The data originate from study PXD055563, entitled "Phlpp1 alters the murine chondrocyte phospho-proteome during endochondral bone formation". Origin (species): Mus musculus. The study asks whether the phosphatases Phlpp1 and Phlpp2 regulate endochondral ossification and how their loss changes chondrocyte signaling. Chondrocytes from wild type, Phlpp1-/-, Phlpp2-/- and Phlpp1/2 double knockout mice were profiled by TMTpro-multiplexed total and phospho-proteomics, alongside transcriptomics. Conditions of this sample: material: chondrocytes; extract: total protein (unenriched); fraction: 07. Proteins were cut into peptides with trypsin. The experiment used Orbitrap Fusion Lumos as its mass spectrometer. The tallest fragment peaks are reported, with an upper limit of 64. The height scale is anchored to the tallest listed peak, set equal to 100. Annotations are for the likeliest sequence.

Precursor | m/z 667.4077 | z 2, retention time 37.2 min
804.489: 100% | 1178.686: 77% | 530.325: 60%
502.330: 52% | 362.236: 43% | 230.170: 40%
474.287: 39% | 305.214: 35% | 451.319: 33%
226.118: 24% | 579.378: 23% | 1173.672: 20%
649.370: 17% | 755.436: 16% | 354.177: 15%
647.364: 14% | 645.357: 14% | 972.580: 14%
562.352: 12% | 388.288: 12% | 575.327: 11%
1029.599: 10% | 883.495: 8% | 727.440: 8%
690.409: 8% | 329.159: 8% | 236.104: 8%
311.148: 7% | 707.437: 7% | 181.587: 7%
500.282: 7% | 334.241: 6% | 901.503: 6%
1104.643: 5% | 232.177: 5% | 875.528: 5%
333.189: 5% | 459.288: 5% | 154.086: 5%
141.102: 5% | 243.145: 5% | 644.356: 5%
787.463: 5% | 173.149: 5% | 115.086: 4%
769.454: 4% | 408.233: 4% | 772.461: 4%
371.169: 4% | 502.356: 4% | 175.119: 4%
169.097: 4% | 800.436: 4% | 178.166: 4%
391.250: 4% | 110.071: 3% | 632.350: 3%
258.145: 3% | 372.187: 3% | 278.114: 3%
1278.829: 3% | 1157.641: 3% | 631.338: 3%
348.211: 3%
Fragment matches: 451.319 -> y1 +K(tmtpro), 579.378 -> y2 +Q, 707.437 -> y3 +Q, 804.489 -> y4 +P, 875.528 -> y5 +A, 972.580 -> y6 +P, 362.236 -> b1 +(tmtpro)-G, 459.288 -> b2 +P, 530.325 -> b3 +A, 755.436 -> b5 +PQ, 883.495 -> b6 +Q, 562.352 -> y2-NH3, 690.409 -> y3-NH3, 787.463 -> y4-NH3, 334.241 -> a1, 502.330 -> a3, 727.440 -> a5, 141.102 -> int PA-CO, 169.097 -> int PA, 226.118 -> int PQ, 354.177 -> int PQQ, 305.214 -> intact tag
Best match: (tmtpro)-GPAPQQK(tmtpro)
Reliability: high
Competing matches: none
Modifications: a TMTpro tag on the N-terminus and a TMTpro tag on K7; Monoisotopic mass: 1332.8011 Da; Error: -0.2 ppm; Explained intensity: 55%; Backbone bonds with an ion: 6 of 6; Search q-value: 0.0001; Measured neutral mass: 1332.801 Da; Stretches of unproven order: none